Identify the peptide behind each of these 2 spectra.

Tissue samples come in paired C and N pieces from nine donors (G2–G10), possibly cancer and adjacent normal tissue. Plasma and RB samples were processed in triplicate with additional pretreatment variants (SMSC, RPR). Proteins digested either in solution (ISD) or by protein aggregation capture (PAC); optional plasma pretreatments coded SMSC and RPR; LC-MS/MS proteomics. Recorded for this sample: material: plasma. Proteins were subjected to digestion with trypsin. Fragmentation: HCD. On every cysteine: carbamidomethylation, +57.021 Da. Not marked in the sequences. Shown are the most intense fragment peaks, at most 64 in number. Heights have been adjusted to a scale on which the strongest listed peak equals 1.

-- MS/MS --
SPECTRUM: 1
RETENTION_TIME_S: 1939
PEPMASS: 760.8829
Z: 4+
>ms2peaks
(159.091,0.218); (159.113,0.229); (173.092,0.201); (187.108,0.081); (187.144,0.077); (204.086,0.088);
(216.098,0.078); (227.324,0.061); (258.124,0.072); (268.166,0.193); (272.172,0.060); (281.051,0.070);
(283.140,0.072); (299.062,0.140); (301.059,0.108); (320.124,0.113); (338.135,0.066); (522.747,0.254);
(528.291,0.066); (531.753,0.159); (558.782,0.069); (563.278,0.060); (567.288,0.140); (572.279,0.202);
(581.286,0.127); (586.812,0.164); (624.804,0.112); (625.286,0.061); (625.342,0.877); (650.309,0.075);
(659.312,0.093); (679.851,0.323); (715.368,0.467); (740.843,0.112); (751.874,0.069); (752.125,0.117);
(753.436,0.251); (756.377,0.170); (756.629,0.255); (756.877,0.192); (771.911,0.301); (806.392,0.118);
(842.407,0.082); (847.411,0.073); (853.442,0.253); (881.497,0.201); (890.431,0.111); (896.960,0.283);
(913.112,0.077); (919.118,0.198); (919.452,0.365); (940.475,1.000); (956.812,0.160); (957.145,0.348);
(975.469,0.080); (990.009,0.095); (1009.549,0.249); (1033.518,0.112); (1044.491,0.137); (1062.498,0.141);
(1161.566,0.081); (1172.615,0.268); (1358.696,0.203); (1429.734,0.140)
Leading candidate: ATLSCRASQSVSSYLAWYQQKPGQAPR
Estimated confidence: 0.99
Runners-up: none close
Chemical formula: C132H206N40O41S | Precursor error: +1.3 ppm | Bonds covered: 18 of 26 | Order not shown by the fragments: A1-T2, S4-S8, G23-A25, P26-R27
Assignments:
y2	272.17
y5	528.29
y6	625.34
y7	753.44
y8	881.50
y9	1009.55
y10	1172.62
y10(2+)	586.81
y11	1358.70
y11(2+)	679.85
y12	1429.73
y12(2+)	715.37
y13(2+)	771.91
y14(2+)	853.44
y15(2+)	896.96
y16(2+)	940.48
y17(2+)	990.01
y18(2+)	1033.52
y24(3+)	919.12
y25(3+)	956.81
b2	173.09
b8	847.41
b9	975.47
b10	1062.50
b10(2+)	531.75
b11	1161.57
b11(2+)	581.29
b12(2+)	624.80
b15(2+)	806.39
b3-18	268.17
b10-18	1044.49
b10-18(2+)	522.75
b11-18(2+)	572.28
b13-18(2+)	659.31
b14-18(2+)	740.84
parent-18(4+)	756.38
parent-17(4+)	756.63
SV-28 internal	159.11
SV internal	187.11
SQ internal	216.10
AW internal	258.12
PGQ internal	283.14
SSY-18 internal	320.12
SSY internal	338.14
imm(W)	159.09
parent-17(4+) M+1	756.88
y24(3+) M+1	919.45
y25(3+) M+1	957.15

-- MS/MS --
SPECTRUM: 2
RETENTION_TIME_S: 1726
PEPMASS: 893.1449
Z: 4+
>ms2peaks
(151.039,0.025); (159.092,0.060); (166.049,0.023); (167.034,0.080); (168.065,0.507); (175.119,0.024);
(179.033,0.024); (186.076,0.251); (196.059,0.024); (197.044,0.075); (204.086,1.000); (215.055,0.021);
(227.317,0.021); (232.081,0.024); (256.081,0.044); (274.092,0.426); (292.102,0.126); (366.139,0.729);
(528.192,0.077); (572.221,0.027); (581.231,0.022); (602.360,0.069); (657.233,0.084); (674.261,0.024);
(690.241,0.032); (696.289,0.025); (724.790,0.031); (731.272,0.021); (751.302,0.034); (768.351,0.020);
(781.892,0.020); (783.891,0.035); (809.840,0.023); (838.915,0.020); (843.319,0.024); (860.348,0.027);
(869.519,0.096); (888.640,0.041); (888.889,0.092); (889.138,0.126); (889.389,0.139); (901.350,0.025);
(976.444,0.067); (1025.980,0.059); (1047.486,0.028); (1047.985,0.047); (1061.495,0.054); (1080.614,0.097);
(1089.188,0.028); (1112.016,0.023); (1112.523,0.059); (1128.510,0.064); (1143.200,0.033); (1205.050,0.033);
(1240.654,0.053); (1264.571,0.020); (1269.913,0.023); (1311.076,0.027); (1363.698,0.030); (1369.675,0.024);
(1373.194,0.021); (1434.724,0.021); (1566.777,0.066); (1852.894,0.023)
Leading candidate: QCRPNGM[Oxidation]WDGETAVCDNGAGHCPNPGISLGAVR
Estimated confidence: 0.90
Runners-up: none close
Chemical formula: C144H225N49O50S4 | Precursor error: +1.5 ppm | Bonds covered: 14 of 32 | Order not shown by the fragments: Q1-M7, W8-D9, G10-E11, C15-D16, G18-A19, G20-H21, P23-N24, P25-I27, S28-V32
Assignments:
y1	175.12
y6	602.36
y9	869.52
y11	1080.61
y12	1240.65
y14	1434.72
y16(2+)	781.89
y17(2+)	838.92
y19(2+)	976.44
y20(2+)	1025.98
y21(2+)	1061.50
y22(2+)	1112.02
y24(2+)	1205.05
b7	860.35
b9(2+)	581.23
b11(2+)	674.26
b12(2+)	724.79
b14(2+)	809.84
b6-17	696.29
b7-17	843.32
b9-18(2+)	572.22
b13-18(2+)	751.30
parent-18(4+)	888.64
parent-17(4+)	888.89
imm(W)	159.09
parent-17(4+) M+1	889.14
parent-17(4+) M+2	889.39
y22(2+) M+1	1112.52